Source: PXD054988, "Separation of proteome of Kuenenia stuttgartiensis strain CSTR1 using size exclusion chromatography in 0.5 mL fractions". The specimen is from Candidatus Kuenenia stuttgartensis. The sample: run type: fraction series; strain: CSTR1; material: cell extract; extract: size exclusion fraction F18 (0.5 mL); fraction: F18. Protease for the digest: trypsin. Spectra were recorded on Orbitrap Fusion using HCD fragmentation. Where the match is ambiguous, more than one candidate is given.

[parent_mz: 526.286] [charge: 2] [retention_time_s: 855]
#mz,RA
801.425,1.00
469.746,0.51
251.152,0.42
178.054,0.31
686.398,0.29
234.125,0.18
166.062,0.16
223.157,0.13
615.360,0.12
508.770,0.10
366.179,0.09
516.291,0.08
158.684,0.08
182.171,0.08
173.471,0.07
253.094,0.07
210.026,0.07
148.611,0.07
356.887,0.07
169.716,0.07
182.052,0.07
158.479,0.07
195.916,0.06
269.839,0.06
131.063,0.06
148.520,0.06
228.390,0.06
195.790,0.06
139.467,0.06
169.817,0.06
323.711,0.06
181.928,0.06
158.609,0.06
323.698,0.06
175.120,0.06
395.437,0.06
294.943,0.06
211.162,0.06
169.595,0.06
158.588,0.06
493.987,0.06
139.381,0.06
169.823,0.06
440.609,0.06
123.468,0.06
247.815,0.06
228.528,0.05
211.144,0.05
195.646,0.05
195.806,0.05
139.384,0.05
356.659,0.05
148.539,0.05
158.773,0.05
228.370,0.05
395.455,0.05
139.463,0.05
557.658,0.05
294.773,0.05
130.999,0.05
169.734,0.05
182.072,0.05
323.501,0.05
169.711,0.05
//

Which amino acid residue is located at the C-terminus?
Arginine, written R.

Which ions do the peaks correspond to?
y1 (175.120), y5 (516.291), y6 (615.360), y7 (686.398), y8 (801.425), y9++ (469.746), b2 (251.152), b3 (366.179), a2 (223.157), internal HD (253.094)

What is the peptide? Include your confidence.
  LHDAVNAGVR | 99%

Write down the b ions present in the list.
b2 and b3.